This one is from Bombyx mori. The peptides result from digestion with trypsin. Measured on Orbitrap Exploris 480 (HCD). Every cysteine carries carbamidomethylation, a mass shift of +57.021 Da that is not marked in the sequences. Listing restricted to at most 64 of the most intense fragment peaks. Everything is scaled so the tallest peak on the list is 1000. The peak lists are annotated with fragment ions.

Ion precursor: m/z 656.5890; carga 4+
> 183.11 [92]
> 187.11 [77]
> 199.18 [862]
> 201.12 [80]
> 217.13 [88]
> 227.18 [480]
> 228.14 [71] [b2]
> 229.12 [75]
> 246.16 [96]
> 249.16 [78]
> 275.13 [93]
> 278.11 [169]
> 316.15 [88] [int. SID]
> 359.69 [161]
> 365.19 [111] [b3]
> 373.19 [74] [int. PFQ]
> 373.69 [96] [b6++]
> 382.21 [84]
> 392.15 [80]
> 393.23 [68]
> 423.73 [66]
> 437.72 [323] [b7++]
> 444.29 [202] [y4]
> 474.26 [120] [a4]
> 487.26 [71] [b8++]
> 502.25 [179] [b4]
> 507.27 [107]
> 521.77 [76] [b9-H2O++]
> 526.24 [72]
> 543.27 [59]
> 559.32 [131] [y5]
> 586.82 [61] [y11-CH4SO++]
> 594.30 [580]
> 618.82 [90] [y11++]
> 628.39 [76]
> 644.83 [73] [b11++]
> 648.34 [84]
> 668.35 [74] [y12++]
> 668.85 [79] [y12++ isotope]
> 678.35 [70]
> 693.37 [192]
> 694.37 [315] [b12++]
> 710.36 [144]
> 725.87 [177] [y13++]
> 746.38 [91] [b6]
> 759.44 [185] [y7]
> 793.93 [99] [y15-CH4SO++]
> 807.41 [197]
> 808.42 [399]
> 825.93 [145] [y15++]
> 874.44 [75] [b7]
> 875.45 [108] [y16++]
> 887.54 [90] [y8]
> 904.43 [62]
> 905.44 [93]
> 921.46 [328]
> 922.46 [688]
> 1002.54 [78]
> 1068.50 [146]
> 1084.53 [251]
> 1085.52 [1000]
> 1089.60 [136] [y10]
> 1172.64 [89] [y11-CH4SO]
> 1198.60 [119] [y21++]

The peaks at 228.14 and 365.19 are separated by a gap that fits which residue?
The separation is 137.05, consistent with histidine (H) at residue mass 137.06.

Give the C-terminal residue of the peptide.
R = arginine.

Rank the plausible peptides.
LNHHPFQVSIDVM(+15.99)SDKTVDAVVR
How sure: secure, 99%
Lower-ranked matches: none close
Probable co-eluting peptide: LLYNNVSNFAR [z=2] - b2 227.18, y2 246.16, y3 393.23, y4 507.27, y5 594.30, y6 693.37, y7 807.41, y8 921.46, y9 1084.53